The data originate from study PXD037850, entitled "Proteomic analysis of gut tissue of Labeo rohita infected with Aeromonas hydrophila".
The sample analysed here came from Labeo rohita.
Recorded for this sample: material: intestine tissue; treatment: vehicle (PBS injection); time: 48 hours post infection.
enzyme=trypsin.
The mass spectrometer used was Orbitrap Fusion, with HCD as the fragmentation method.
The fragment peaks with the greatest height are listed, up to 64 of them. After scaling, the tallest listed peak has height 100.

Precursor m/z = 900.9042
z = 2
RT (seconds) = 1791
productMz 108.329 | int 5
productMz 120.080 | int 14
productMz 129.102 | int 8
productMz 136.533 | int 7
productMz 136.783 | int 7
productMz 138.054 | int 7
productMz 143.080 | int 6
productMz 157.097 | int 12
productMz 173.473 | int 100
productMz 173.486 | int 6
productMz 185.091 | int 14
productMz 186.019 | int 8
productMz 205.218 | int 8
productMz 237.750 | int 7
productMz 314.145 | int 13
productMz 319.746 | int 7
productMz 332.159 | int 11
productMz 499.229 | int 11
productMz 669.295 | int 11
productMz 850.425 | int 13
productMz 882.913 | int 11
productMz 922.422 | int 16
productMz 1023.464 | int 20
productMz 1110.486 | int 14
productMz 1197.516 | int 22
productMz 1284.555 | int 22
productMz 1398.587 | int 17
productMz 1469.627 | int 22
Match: SPFANSSSTSSSGSSSPAR
Estimated confidence: 90%
Precursor error: +0.9 ppm
Matched intensity: 50%
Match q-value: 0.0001
Observed mass: 1799.794 Da
Peak annotations:
  1284.555 b14
  1197.516 b13
  1469.627 y16
  1023.464 y11
  1398.587 y15
  922.422 y10
  185.091 b2
  1110.486 y12
  120.080 immonium F
  314.145 b3-18
  157.097 a2
  332.159 b3
  499.229 b5-18